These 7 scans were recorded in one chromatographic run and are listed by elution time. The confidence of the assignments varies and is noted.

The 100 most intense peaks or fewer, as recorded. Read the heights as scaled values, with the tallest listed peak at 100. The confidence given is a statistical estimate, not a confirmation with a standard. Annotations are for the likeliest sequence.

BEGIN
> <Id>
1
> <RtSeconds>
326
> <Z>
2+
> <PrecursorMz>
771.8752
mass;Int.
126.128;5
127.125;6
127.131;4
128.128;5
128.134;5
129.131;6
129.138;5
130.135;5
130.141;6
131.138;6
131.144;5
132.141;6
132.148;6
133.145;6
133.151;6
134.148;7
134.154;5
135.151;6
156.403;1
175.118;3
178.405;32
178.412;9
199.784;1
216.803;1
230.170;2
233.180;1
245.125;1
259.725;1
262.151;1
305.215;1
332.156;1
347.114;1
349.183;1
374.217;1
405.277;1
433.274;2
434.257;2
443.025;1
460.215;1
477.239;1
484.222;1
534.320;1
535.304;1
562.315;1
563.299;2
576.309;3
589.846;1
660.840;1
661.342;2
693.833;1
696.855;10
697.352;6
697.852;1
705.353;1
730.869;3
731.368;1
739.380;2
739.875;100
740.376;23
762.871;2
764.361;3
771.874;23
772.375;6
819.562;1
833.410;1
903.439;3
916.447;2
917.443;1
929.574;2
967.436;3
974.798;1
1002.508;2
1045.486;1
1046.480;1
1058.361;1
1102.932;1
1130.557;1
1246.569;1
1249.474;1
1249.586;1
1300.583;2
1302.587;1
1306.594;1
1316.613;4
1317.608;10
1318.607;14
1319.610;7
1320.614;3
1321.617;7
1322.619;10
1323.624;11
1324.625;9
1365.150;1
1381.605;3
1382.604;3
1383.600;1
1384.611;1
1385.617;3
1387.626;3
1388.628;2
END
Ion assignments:
  175.118 y1
  262.151 y2
  349.183 y3
  477.239 y4
  576.309 y5
  705.353 y6
  833.410 y7
  434.257 b1
  563.299 b2
  967.436 b5
  245.125 y2-NH3
  332.156 y3-NH3
  460.215 y4-NH3
  916.447 y8-CH4SO
  1045.486 y9-CH4SO
  903.439 b5-CH4SO
  1002.508 b6-CH4SO
  1130.557 b7-CH4SO
  535.304 a2
  739.875 precursor-CH4SO++
  762.871 precursor-H2O++
  771.874 precursor++
  305.215 intact tag
  126.128 tag reporter
  127.125 tag reporter
  127.131 tag reporter
  128.128 tag reporter
  128.134 tag reporter
  129.131 tag reporter
  129.138 tag reporter
  130.135 tag reporter
  130.141 tag reporter
  131.138 tag reporter
  131.144 tag reporter
  132.141 tag reporter
  132.148 tag reporter
  133.145 tag reporter
  133.151 tag reporter
  134.148 tag reporter
  134.154 tag reporter
  135.151 tag reporter
  740.376 precursor-CH4SO++ M+1
  772.375 precursor++ M+1
  917.443 y8-CH4SO M+1
  1046.480 y9-CH4SO M+1
Call: [TMTpro]-Q[Deamidated]EM[Oxidation]QEVQSSR
Reliability: strong, 85%
Other candidates: something else, very weak, 15%
Bond coverage: 9 of 9 | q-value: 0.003 | Stretches of unproven order: none

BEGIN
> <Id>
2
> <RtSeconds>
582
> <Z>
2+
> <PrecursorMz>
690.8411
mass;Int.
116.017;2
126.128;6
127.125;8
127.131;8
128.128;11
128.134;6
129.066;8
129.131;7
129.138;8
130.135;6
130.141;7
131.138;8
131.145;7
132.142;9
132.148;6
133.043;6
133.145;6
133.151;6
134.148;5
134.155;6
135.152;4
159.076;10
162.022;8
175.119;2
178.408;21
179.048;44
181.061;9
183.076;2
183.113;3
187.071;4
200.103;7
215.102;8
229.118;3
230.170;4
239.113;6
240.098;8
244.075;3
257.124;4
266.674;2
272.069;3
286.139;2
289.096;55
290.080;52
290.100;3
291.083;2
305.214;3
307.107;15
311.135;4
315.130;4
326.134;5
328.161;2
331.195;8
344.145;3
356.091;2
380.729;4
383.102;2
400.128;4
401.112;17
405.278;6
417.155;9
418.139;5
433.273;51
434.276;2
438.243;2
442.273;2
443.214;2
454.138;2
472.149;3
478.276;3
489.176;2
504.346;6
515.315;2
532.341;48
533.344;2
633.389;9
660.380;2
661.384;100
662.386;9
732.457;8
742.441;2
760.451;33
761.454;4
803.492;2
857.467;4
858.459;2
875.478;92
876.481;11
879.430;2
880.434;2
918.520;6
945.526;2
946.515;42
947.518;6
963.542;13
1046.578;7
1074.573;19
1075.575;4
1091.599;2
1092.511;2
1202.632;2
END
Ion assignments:
  179.048 y1
  307.107 y2
  433.273 b1
  532.341 b2
  661.384 b3
  760.451 b4
  875.478 b5
  946.515 b6
  1074.573 b7
  1202.632 b8
  289.096 y2-H2O
  290.080 y2-NH3
  417.155 y3-H2O
  418.139 y3-NH3
  489.176 y4-NH3
  515.315 b2-NH3
  742.441 b4-H2O
  857.467 b5-H2O
  858.459 b5-NH3
  405.278 a1
  504.346 a2
  633.389 a3
  732.457 a4
  918.520 a6
  1046.578 a7
  159.076 DA-CO internal
  187.071 DA internal
  200.103 AQ internal
  215.102 VD internal
  229.118 VE internal
  257.124 QQ internal
  286.139 VDA internal
  315.130 DAQ internal
  326.134 EVD-H2O internal
  328.161 AQQ internal
  344.145 EVD internal
  443.214 VEVD internal
  133.043 imm C(cam)
  305.214 intact tag
  126.128 tag reporter
  127.125 tag reporter
  127.131 tag reporter
  128.128 tag reporter
  128.134 tag reporter
  129.131 tag reporter
  129.138 tag reporter
  130.135 tag reporter
  130.141 tag reporter
  131.138 tag reporter
  131.145 tag reporter
  132.142 tag reporter
  132.148 tag reporter
  133.145 tag reporter
  133.151 tag reporter
  134.148 tag reporter
  134.155 tag reporter
  135.152 tag reporter
  290.100 y2-H2O M+1
  291.083 y2-NH3 M+1
  434.276 b1 M+1
  533.344 b2 M+1
  662.386 b3 M+1
  761.454 b4 M+1
  876.481 b5 M+1
  947.518 b6 M+1
  1075.575 b7 M+1
Call: [TMTpro]-QVEVDAQQC[Carbamidomethyl]
Reliability: very strong, 99%
Other candidates: none
Bond coverage: 8 of 8 | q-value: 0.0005 | Termini: one end was not made by the enzyme | Stretches of unproven order: none

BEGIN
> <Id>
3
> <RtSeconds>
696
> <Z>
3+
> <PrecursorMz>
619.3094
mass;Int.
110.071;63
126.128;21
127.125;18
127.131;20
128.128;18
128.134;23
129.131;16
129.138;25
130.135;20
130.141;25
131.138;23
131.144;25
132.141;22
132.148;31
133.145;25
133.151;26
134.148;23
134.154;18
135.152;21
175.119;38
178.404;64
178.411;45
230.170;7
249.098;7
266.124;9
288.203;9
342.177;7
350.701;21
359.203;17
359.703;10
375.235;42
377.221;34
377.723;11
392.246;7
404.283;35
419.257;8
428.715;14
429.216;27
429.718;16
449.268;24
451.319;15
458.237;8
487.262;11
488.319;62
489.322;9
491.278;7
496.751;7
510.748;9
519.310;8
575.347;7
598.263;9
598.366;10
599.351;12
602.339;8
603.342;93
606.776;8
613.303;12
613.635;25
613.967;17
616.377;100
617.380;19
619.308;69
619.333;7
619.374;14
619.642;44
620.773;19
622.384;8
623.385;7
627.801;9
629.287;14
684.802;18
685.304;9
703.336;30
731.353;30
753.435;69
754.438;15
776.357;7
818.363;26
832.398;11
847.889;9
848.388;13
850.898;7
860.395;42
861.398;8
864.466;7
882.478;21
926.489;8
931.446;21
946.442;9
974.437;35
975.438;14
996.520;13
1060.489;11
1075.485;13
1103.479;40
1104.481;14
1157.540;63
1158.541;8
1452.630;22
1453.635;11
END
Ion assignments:
  175.119 y1
  288.203 y2
  375.235 y3
  488.319 y4
  616.377 y5
  753.435 y6
  377.221 y6++
  882.478 y7
  996.520 y8
  1452.630 y12
  404.283 b1
  519.310 b2
  731.353 b4
  860.395 b5
  974.437 b6
  1103.479 b7
  684.802 b9++
  598.366 y5-H2O
  599.351 y5-NH3
  864.466 y7-H2O
  832.398 b12-H2O++
  946.442 a6
  1075.485 a7
  613.303 precursor-H2O+++
  613.635 precursor-NH3+++
  619.308 precursor+++
  266.124 HQ internal
  110.071 imm H
  126.128 tag reporter
  127.125 tag reporter
  127.131 tag reporter
  128.128 tag reporter
  128.134 tag reporter
  129.131 tag reporter
  129.138 tag reporter
  130.135 tag reporter
  130.141 tag reporter
  131.138 tag reporter
  131.144 tag reporter
  132.141 tag reporter
  132.148 tag reporter
  133.145 tag reporter
  133.151 tag reporter
  134.148 tag reporter
  134.154 tag reporter
  135.152 tag reporter
  377.723 y6++ M+1
  489.322 y4 M+1
  613.967 precursor-NH3+++ M+1
  617.380 y5 M+1
  619.642 precursor+++ M+1
  685.304 b9++ M+1
  754.438 y6 M+1
  861.398 b5 M+1
  975.438 b6 M+1
  1104.481 b7 M+1
  1453.635 y12 M+1
Call: [TMTpro]-VDN[Ammonia-loss]DENEHQLSLR
Reliability: weak, 55%
Other candidates: something else, weak, 45%

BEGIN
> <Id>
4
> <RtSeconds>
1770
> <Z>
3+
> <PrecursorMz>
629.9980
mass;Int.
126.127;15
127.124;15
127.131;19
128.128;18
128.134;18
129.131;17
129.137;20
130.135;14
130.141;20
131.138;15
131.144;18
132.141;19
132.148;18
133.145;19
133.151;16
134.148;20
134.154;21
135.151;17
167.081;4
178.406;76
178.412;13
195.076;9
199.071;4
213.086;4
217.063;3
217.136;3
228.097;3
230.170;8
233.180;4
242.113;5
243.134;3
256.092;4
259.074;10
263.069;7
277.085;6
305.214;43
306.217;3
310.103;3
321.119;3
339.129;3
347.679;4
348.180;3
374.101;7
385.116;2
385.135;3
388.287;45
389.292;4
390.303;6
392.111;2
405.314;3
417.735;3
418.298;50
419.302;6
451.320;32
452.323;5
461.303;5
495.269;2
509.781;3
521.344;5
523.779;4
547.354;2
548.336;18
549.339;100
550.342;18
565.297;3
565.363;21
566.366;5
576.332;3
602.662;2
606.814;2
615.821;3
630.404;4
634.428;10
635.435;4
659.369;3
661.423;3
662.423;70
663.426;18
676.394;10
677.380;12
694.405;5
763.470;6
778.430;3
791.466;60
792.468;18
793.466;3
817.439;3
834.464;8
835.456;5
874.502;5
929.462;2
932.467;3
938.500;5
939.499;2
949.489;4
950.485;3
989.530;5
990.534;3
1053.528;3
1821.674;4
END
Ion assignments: none
Call: none found

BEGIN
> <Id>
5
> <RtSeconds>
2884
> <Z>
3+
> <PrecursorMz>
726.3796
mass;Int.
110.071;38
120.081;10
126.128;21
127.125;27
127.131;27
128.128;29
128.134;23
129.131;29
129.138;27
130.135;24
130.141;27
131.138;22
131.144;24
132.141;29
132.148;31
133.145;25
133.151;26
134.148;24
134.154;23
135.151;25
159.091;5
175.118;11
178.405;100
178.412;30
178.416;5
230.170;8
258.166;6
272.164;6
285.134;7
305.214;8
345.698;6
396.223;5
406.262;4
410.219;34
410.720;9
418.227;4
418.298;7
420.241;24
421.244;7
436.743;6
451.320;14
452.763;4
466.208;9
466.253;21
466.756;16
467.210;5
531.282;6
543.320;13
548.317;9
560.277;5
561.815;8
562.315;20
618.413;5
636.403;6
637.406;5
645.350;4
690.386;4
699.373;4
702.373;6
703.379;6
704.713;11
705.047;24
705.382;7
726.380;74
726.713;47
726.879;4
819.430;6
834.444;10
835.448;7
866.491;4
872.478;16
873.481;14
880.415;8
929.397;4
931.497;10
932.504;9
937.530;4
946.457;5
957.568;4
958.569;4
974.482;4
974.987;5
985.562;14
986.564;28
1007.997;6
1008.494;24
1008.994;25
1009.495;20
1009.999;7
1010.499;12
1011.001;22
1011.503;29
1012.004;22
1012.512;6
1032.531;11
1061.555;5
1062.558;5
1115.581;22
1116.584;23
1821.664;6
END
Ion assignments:
  175.118 y1
  834.444 y8
  931.497 y9
  466.253 y9++
  1115.581 y11
  406.262 b1
  543.320 b2
  272.164 b2++
  690.386 b3
  345.698 b3++
  819.430 b4
  410.219 b4++
  1061.555 b6
  531.282 b6++
  110.071 imm H
  120.081 imm F
  305.214 intact tag
  126.128 tag reporter
  127.125 tag reporter
  127.131 tag reporter
  128.128 tag reporter
  128.134 tag reporter
  129.131 tag reporter
  129.138 tag reporter
  130.135 tag reporter
  130.141 tag reporter
  131.138 tag reporter
  131.144 tag reporter
  132.141 tag reporter
  132.148 tag reporter
  133.145 tag reporter
  133.151 tag reporter
  134.148 tag reporter
  134.154 tag reporter
  135.151 tag reporter
  410.720 b4++ M+1
  466.756 y9++ M+1
  835.448 y8 M+1
  932.504 y9 M+1
  1062.558 b6 M+1
  1116.584 y11 M+1
Call: [TMTpro]-THFELEPSPPSGLGFTR selected as M+1
Reliability: strong, 90%
Other candidates: none
Bond coverage: 8 of 16 | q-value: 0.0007 | Stretches of unproven order: L5-E6, P7-S8, P10-T16

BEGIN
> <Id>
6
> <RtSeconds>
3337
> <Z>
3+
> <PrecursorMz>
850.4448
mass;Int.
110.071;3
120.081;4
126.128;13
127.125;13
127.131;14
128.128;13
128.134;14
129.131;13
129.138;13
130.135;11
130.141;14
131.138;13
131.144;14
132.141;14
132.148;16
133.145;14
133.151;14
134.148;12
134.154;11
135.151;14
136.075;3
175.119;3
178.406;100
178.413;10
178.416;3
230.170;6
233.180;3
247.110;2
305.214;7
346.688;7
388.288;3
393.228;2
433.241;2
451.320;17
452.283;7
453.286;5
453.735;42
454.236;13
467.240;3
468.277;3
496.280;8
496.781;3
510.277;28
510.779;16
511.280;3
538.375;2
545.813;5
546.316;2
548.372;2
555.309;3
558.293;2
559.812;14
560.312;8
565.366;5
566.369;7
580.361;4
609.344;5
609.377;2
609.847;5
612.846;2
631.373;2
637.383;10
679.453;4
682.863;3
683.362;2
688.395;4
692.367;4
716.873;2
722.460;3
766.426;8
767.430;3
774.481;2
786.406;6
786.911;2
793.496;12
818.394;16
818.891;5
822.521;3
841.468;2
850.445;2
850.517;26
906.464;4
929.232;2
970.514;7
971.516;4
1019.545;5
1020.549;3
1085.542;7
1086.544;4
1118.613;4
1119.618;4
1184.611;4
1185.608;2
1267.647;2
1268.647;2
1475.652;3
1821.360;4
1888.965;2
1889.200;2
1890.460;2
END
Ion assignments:
  451.320 y1
  580.361 y2
  637.383 y3
  766.426 y4
  970.514 y6
  1085.542 y7
  1184.611 y8
  468.277 b1
  555.309 b2
  692.367 b3
  346.688 b3++
  906.464 b5
  453.735 b5++
  1019.545 b6
  510.277 b6++
  1118.613 b7
  559.812 b7++
  609.344 b8++
  682.863 b9++
  1267.647 y9-CH4SO
  110.071 imm H
  120.081 imm F
  136.075 imm Y
  305.214 intact tag
  126.128 tag reporter
  127.125 tag reporter
  127.131 tag reporter
  128.128 tag reporter
  128.134 tag reporter
  129.131 tag reporter
  129.138 tag reporter
  130.135 tag reporter
  130.141 tag reporter
  131.138 tag reporter
  131.144 tag reporter
  132.141 tag reporter
  132.148 tag reporter
  133.145 tag reporter
  133.151 tag reporter
  134.148 tag reporter
  134.154 tag reporter
  135.151 tag reporter
  454.236 b5++ M+1
  510.779 b6++ M+1
  511.280 b6++ M+2
  560.312 b7++ M+1
  609.847 b8++ M+1
  683.362 b9++ M+1
  767.430 y4 M+1
  971.516 y6 M+1
  1020.549 b6 M+1
  1086.544 y7 M+1
  1119.618 b7 M+1
  1185.608 y8 M+1
  1268.647 y9-CH4SO M+1
Call: [TMTpro]-YSHVDLVVM[Oxidation]VDGFEGEK[TMTpro] selected as M+1
Reliability: very strong, 99%
Other candidates: none
Bond coverage: 14 of 16 | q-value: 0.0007 | Stretches of unproven order: V4-D5, G12-F13

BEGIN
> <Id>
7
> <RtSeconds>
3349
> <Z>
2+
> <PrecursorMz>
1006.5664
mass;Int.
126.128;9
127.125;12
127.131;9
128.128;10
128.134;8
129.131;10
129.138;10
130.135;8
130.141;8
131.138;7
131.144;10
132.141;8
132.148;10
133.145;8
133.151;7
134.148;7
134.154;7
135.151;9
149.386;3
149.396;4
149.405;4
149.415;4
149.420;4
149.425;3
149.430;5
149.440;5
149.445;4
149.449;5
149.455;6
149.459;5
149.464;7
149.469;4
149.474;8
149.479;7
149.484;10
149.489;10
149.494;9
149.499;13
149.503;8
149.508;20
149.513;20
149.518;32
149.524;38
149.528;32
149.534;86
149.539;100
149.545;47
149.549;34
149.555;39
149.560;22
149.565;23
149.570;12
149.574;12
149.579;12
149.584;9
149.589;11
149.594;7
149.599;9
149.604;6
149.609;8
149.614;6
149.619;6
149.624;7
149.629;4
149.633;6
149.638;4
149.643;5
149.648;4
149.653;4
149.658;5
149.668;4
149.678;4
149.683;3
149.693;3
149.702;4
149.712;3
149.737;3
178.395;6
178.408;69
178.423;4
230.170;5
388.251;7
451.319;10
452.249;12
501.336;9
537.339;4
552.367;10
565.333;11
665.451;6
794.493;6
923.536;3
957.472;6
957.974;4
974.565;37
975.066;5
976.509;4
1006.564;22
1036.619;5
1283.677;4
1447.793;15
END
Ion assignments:
  451.319 y1
  552.367 y2
  665.451 y3
  794.493 y4
  923.536 y5
  1036.619 y6
  1447.793 y10
  452.249 b1
  565.333 b2
  976.509 b6
  501.336 b2-CH4SO
  1283.677 b9-CH4SO
  537.339 a2
  974.565 precursor-CH4SO++
  1006.564 precursor++
  126.128 tag reporter
  127.125 tag reporter
  127.131 tag reporter
  128.128 tag reporter
  128.134 tag reporter
  129.131 tag reporter
  129.138 tag reporter
  130.135 tag reporter
  130.141 tag reporter
  131.138 tag reporter
  131.144 tag reporter
  132.141 tag reporter
  132.148 tag reporter
  133.145 tag reporter
  133.151 tag reporter
  134.148 tag reporter
  134.154 tag reporter
  135.151 tag reporter
  975.066 precursor-CH4SO++ M+1
Call: [TMTpro]-M[Oxidation]IPENALEEITK[TMTpro]
Reliability: strong, 90%
Other candidates: none
Bond coverage: 8 of 11 | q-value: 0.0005 | Termini: one end was not made by the enzyme | Stretches of unproven order: P3-A6

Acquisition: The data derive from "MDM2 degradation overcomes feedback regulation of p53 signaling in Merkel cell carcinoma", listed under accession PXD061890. Taxon: Homo sapiens. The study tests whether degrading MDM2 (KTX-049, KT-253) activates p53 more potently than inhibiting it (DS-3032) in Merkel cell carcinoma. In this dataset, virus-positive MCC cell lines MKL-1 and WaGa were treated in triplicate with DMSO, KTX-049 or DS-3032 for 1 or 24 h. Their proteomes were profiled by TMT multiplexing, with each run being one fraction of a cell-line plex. Protein digestion was performed with trypsin. Fragmentation was carried out by HCD, with Orbitrap Fusion Lumos as the instrument.